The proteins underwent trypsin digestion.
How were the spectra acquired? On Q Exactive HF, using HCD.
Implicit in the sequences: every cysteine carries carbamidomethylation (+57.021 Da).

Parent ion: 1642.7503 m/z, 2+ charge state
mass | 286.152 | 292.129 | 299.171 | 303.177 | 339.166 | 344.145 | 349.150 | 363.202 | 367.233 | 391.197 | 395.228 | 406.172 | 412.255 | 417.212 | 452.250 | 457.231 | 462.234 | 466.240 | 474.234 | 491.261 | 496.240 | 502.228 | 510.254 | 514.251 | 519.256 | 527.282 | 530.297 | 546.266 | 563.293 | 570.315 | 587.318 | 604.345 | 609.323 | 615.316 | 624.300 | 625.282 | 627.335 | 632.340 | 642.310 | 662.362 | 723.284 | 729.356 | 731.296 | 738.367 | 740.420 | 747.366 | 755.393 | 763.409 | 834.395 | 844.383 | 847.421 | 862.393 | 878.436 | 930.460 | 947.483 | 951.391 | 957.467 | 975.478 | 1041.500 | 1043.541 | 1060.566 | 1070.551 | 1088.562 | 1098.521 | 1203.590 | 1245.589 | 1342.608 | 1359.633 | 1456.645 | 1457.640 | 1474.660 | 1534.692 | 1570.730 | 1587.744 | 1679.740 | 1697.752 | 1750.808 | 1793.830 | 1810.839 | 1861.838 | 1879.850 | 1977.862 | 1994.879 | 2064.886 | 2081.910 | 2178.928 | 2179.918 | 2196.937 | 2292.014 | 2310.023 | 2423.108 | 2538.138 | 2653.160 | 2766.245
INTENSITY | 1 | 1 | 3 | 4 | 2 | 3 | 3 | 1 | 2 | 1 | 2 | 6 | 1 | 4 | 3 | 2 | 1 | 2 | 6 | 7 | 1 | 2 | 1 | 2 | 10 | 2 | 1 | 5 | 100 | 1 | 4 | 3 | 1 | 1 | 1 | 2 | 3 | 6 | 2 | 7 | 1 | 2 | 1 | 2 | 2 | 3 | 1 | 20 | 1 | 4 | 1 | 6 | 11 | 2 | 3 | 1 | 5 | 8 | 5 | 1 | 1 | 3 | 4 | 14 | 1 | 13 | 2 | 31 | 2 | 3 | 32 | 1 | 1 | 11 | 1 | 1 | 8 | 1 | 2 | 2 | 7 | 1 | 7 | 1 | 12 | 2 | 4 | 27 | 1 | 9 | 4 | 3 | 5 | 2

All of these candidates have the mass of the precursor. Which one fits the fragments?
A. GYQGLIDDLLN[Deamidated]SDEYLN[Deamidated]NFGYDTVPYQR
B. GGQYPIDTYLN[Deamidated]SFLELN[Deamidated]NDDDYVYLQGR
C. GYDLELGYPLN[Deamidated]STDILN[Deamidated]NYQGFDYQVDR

A; GYQGLIDDLLN[Deamidated]SDEYLN[Deamidated]NFGYDTVPYQR.

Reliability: secure, 98%
Annotated peaks: 286.152: y2-17, 292.129: YQ internal, 299.171: QGL internal, 303.177: y2, 344.145: IDD internal, 349.150: b3, 406.172: b4, 412.255: QGLI internal, 457.231: LIDD internal, 462.234: YQGL internal, 466.240: y3, 491.261: a5, 502.228: b5-17, 519.256: b5, 546.266: y4-17, 563.293: y4, 604.345: a6, 615.316: b6-17, 632.340: b6, 662.362: y5, 729.356: b7-18, 747.366: b7, 763.409: y6, 834.395: a8, 844.383: b8-18, 862.393: b8, 878.436: y7, 947.483: a9, 957.467: b9-18, 975.478: b9, 1041.500: y8, 1060.566: a10, 1070.551: b10-18, 1088.562: b10, 1098.521: y9, 1203.590: b11, 1245.589: y10, 1342.608: y11-17, 1359.633: y11, 1456.645: y12-18, 1457.640: y12-17, 1474.660: y12, 1534.692: b14, 1570.730: y13-17, 1587.744: y13, 1679.740: b15-18, 1697.752: b15, 1750.808: y14, 1810.839: b16, 1861.838: y15-18, 1879.850: y15, 1977.862: y16-17, 1994.879: y16, 2064.886: y17-17, 2081.910: y17, 2178.928: y18-18, 2179.918: y18-17, 2196.937: y18, 2292.014: y19-18, 2310.023: y19, 2423.108: y20, 2538.138: y21, 2653.160: y22, 2766.245: y23